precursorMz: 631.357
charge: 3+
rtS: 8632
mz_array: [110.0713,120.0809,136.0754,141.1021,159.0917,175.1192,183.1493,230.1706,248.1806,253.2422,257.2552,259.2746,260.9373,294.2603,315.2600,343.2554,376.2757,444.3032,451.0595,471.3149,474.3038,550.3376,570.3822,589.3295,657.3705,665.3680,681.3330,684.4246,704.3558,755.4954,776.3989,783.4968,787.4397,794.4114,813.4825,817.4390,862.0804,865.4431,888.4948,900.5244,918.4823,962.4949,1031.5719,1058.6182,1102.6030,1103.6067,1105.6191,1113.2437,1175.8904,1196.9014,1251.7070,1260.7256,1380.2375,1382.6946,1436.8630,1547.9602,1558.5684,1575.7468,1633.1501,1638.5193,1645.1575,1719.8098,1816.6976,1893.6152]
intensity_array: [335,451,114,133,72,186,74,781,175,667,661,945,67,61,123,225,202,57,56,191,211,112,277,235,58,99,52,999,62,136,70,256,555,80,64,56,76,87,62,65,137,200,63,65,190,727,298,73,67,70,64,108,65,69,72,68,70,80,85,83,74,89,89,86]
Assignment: (tmt)-LAGVNVFPAEDSSK(tmt) - secure
PTMs: a TMT 6/10/11-plex tag on the N-terminus and a TMT 6/10/11-plex tag on K14 | Formula: C79[13C]8H140N18[15N]2O26 | Cleavages seen: 11 of 13 | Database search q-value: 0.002 | Protein's organism: Mytilus galloprovincialis | Precursor neutral mass: 1891.049 Da | Stretches of unproven order: A2-G3
Annotation: b5 at 684.4246 | whole tag at 230.1706 | imm. F at 120.0809 | b4 at 570.3822 | b6 at 783.4968 | b1 at 343.2554 | y1 at 376.2757 | y7 at 962.4949 | b3 at 471.3149 | a6 at 755.4954 | a1 at 315.2600 | y3 at 550.3376 | y4 at 665.3680 | y6 at 865.4431 | y5 at 794.4114 | y5-H2O at 776.3989

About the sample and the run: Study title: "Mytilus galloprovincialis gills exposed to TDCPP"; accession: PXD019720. Sample origin: Mytilus galloprovincialis. Conditions of this sample: run type: fraction series; material: gills; mixed conditions: control, solvent control (acetone) and TDCPP 10 µg/L at 7 and 28 days; extract: high pH reversed-phase peptide fraction; fraction: fraction 5. Cleaved with trypsin. MS instrument: LTQ Orbitrap Elite.